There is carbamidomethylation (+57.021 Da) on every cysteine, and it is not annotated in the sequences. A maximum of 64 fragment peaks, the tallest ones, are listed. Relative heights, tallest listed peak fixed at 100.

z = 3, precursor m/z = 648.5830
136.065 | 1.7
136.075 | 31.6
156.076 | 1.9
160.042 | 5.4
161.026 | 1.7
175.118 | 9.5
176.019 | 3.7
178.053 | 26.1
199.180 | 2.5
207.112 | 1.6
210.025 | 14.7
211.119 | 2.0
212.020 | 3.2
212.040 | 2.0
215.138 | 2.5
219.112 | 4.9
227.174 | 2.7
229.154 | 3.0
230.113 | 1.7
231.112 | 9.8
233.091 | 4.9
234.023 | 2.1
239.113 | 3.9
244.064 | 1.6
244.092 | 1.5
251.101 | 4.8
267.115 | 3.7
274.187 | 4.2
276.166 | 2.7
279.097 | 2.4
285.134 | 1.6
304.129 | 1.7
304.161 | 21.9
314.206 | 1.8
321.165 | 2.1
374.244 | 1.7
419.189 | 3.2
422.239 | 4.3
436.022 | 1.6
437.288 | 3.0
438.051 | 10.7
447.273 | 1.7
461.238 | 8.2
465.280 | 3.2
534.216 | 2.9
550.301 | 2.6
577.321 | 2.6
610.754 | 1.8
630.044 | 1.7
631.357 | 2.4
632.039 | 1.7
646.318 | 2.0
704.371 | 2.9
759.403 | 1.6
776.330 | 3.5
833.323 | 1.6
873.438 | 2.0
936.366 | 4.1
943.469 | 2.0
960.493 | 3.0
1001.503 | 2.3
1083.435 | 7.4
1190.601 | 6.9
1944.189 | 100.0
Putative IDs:
* YDDSQDHFCELDDER (0.99)
Mods: only the fixed ones | Chemical formula: C79H110N22O34S | Error: -0.2 ppm | Intensity explained: 25% | Backbone bonds with an ion: 9 of 14 | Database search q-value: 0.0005 | Organism: Mus musculus | Order not fixed by the main ion series: Y1-D2, D3-D6, E10-L11
What each peak is: 136.075 Imm-Y, 175.118 y(1)+, 251.101 a(2)+, 279.097 b(2)+, 304.161 y(2)+, 419.189 y(3)+, 534.216 y(4)+, 610.754 y(9)++, 776.330 y(6)+, 833.323 y(13)++, 936.366 y(7)+, 1083.435 y(8)+

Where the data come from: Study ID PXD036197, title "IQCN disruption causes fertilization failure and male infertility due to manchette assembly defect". The sample was sourced from Mus musculus. The study examines how loss of the IQ-motif protein IQCN causes sperm head defects and fertilization failure. Calmodulin was immunoprecipitated from testes of wild-type and Iqcn knockout mice (two per group) and co-precipitated proteins were quantified label-free by LC-MS to find calmodulin-binding proteins altered by IQCN loss. Sample details: strain: C57BL/6J; material: testis; time: 8 weeks of age; extract: calmodulin immunoprecipitation eluate. Proteins were digested with trypsin. Note that the instrument was Q Exactive HF. Where isotope peaks gave a fragment's charge, it was converted to its singly charged m/z.